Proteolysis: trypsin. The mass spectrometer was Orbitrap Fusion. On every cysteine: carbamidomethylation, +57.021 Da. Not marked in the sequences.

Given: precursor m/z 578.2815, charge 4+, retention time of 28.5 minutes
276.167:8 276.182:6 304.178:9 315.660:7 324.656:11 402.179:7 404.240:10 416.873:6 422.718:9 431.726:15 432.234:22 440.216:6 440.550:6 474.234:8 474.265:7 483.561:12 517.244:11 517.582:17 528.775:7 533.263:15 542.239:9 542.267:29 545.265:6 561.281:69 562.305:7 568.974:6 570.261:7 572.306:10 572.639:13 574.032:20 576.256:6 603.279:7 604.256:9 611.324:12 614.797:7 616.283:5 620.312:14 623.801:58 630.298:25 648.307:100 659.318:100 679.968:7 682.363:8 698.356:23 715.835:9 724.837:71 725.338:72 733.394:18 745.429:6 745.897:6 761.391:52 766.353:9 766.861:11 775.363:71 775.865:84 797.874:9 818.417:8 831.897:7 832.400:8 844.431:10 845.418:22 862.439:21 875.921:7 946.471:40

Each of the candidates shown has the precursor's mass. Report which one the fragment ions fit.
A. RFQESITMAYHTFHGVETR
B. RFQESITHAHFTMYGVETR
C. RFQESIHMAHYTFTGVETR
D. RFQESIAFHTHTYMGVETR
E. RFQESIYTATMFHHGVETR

The answer is A. How many b and y ions match? 20 for A, 14 for B, 10 for C, 10 for D and 11 for E.

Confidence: firm, 99%
Ions assigned:
y2	276.167
y6	698.356
y7	845.418
y8	946.471
y9^2	542.267
y10^2	623.801
y11^2	659.318
y12^2	724.837
y12^3	483.561
y13^2	775.363
y13^3	517.244
y14^2	831.897
b2	304.178
b3	432.234
b4	561.281
b5	648.307
b5^2	324.656
b6	761.391
b7	862.439
b7^2	431.726
y9-18^2	533.263
y10-18^2	614.797
y12-18^2	715.835
y13-18^2	766.353
b5-18	630.298
b7-18	844.431
b7-18^2	422.718
b13-18^2	797.874
a2	276.182
a3	404.240
a5	620.312
a6	733.394
internal YHT	402.179
y13^3 iso1	517.582
y12^2 iso1	725.338
y13-18^2 iso1	766.861
y13^2 iso1	775.865
y14^2 iso1	832.400